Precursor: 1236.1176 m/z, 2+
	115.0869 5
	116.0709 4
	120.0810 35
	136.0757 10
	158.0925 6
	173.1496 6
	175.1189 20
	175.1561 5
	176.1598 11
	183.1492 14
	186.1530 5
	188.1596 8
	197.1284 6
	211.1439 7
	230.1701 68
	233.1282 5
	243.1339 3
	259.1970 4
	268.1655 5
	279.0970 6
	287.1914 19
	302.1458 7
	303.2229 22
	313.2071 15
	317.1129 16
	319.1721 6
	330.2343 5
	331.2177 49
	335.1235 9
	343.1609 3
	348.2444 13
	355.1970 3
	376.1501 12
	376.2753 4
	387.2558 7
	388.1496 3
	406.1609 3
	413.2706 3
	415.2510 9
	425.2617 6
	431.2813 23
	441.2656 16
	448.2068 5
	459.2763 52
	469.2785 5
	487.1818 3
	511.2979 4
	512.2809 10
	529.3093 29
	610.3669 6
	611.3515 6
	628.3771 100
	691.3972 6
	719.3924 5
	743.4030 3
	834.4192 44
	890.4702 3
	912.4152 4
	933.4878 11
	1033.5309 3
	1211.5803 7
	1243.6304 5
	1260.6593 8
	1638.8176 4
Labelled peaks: 120.0810 imm(F) | 136.0757 imm(Y) | 158.0925 y1-NH3 | 175.1189 y1 | 183.1492 internal-PI-CO | 197.1284 internal-VP | 211.1439 internal-PI | 230.1701 tag ion | 243.1339 internal-VE[Methyl] | 268.1655 internal-PIG | 279.0970 internal-YD | 302.1458 y3-NH3 | 303.2229 a1 | 319.1721 y3 | 331.2177 b1 | 343.1609 internal-DQV | 355.1970 internal-PIGS | 376.1501 internal-PYD | 388.1496 internal-E[Methyl]FD-H2O | 406.1609 internal-E[Methyl]FD | 431.2813 a2 | 441.2656 b2-H2O | 459.2763 b2 | 511.2979 y5-H2O | 512.2809 y5-NH3 | 529.3093 y5 | 610.3669 y6-H2O | 611.3515 y6-NH3 | 628.3771 y6 | 691.3972 a4 | 719.3924 b4 | 743.4030 y7 | 834.4192 b5 | 890.4702 y8 | 933.4878 b6 | 1033.5309 y9 | 1211.5803 b8 | 1243.6304 y11-NH3 | 1260.6593 y11
Proposed peptide: [TMT6plex]-TQPYDVYDQVE[Methyl]FDVPIGSR
Posterior probability: 0.90
Lower-ranked matches: n/a
Modifications: a TMT 6/10/11-plex tag on the N-terminus and methylation on E11
Molecular formula: C109[13C]4H168N25[15N]O36
Theoretical neutral mass: 2470.2219 Da
Mass error: -0.5 ppm
Explained intensity: 78%
Bond coverage: 13 of 18
Protein match: NADH dehydrogenase [ubiquinone] iron-sulfur protein 2, mitochondrial (Ndufs2, Q91WD5)
Residues: 305-323
Protein's organism: Mus musculus
Measured neutral mass: 2470.221 Da
Order not shown by the fragments: P3-Y4, Y7-D8, Q9-V10, P15-I16, G17-S18

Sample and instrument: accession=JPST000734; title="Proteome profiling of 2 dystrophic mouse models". The origin of the sample is Mus musculus. Experimental condition: strain: C57BL/6 background; material: tibialis anterior muscle; health: mixed: healthy and Duchenne muscular dystrophy models; time: 16 weeks of age; multiplexed genotypes: wild type, mdx, mdx52 (3 mice each); fraction: IEF fraction 12. The sample was digested using trypsin. Spectra were recorded on Q Exactive using HCD fragmentation.